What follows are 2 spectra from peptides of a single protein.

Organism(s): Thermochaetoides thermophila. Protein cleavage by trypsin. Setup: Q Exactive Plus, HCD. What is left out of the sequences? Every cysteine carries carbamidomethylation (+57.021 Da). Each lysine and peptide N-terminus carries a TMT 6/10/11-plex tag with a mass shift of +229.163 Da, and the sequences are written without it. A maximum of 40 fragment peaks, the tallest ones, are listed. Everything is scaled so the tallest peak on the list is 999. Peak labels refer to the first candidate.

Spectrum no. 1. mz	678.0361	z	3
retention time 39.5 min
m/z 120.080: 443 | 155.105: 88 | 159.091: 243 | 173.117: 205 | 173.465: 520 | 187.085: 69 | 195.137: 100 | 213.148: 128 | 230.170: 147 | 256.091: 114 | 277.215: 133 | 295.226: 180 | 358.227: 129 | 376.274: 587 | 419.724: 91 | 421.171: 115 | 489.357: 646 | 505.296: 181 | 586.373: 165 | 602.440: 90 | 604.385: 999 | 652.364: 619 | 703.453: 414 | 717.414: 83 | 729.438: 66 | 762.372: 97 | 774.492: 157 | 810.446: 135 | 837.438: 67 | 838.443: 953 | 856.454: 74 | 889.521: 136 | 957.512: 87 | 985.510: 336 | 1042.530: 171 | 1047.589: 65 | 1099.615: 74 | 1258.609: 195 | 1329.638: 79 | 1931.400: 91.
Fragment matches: 376.274: y1 +K, 489.357: y2 +L, 604.385: y3 +D, 703.453: y4 +V, 774.492: y5 +A, 889.521: y6 +D, 1047.589: y8 +GT, 358.227: b1 +Q, 505.296: b2 +F, 652.364: b3 +F, 838.443: b4 +W, 985.510: b5 +F, 1042.530: b6 +G, 1258.609: b8 +TD, 1329.638: b9 +A, 586.373: y3-H2O, 810.446: a4, 957.512: a5, 421.171: FGTD internal, 120.080: imm. F, 159.091: imm. W, 230.170: whole tag
Matches:
1. QFFWFGTDAVDLK, high

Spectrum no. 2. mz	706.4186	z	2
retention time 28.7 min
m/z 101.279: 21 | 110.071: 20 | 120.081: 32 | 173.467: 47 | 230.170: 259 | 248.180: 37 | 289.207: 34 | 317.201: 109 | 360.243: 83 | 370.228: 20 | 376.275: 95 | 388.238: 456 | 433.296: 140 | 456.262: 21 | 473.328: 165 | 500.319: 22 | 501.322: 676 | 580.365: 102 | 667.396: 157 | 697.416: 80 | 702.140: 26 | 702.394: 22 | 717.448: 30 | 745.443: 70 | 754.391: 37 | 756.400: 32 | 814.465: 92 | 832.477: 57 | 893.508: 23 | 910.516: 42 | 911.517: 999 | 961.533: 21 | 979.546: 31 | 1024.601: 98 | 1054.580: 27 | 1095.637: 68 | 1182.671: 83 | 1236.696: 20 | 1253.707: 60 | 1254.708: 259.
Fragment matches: 376.275: y1 +K, 433.296: y2 +G, 580.365: y3 +F, 667.396: y4 +S, 814.465: y5 +F, 911.517: y6 +P, 456.262: y6^2+, 1024.601: y7 +L, 1095.637: y8 +A, 317.201: b1 +S, 388.238: b2 +A, 501.322: b3 +L, 745.443: b5 +PF, 832.477: b6 +S, 979.546: b7 +F, 893.508: y6-H2O, 370.228: b2-H2O, 961.533: b7-H2O, 289.207: a1, 360.243: a2, 473.328: a3, 717.448: a5, 697.416: parent-H2O^2+, 120.081: imm. F, 230.170: whole tag
Matches:
1. SALPFSFGK, high

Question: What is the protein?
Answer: Meiotic expression up-regulated protein 6 PH domain-containing protein (CTHT_0073550, G0SHV9, Chaetomium thermophilum).

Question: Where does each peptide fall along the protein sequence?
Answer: QFFWFGTDAVDLK (96-108), SALPFSFGK (467-475).

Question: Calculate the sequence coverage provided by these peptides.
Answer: Sequence coverage is 4% (22 of 578 residues).